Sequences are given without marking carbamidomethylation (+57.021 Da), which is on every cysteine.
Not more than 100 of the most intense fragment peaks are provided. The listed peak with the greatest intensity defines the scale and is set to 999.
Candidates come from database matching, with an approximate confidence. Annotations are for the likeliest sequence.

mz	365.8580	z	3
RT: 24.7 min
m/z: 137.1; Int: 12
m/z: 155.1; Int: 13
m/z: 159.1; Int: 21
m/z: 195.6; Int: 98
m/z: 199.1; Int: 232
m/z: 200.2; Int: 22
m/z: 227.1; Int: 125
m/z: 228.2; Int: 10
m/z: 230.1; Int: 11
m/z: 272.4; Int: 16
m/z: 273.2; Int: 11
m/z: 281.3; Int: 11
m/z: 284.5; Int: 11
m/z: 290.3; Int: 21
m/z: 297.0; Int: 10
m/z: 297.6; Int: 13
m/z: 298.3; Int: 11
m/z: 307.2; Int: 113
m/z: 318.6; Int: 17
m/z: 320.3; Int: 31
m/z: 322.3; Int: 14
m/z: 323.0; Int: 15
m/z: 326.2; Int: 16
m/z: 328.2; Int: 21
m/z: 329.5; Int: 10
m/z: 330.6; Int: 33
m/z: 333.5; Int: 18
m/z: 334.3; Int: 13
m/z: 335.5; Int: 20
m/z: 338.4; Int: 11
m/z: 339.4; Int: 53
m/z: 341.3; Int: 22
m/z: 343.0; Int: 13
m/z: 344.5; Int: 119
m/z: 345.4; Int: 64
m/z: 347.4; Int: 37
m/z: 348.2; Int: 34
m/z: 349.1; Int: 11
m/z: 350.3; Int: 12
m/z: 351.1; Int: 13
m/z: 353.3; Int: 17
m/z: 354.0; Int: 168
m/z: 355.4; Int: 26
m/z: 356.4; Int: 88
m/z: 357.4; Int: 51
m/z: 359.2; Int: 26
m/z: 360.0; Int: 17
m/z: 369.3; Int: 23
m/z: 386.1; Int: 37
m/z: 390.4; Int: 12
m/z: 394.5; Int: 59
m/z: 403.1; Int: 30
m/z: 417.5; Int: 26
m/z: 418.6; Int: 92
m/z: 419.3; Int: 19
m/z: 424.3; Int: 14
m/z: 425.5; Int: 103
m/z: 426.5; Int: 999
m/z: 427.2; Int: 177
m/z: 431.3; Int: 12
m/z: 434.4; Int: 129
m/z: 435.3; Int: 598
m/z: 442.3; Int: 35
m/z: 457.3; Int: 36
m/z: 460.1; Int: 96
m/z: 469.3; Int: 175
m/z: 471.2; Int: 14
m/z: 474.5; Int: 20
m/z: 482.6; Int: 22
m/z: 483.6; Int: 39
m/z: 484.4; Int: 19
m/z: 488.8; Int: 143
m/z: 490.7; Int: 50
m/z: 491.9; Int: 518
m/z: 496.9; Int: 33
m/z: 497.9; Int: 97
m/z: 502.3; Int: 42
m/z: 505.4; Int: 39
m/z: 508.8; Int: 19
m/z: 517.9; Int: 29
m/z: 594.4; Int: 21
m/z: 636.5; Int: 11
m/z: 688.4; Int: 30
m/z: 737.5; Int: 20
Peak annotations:
- y3+, 386.1
- y4+, 457.3
- y5+, 594.4
- y7++, 435.3
- y8++, 491.9
- b2+, 227.1
- b3+, 355.4
- b4+, 502.3
- b5++, 320.3
- y7-H2O++, 426.5
- a2+ or y5+++, 199.1
Top hit: LLQM[+15.9949]HANSR[+10.0083] [high]
Share of listed intensity explained: 48%
Cleavages seen: 6 of 8
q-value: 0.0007
Organism: Staphylococcus aureus
Observed mass: 1094.552 Da

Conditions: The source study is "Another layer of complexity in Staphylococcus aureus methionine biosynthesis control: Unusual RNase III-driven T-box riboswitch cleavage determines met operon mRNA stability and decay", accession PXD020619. Source organism: Staphylococcus aureus subsp. aureus str. Newman. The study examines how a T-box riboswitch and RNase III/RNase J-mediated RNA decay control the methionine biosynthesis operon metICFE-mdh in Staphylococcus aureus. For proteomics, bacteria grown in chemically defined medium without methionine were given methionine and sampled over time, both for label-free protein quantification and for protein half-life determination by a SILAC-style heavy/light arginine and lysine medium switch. The proteins had been digested by trypsin. Fragmentation mode: CID. Fragment m/z values are accurate only to about 0.5.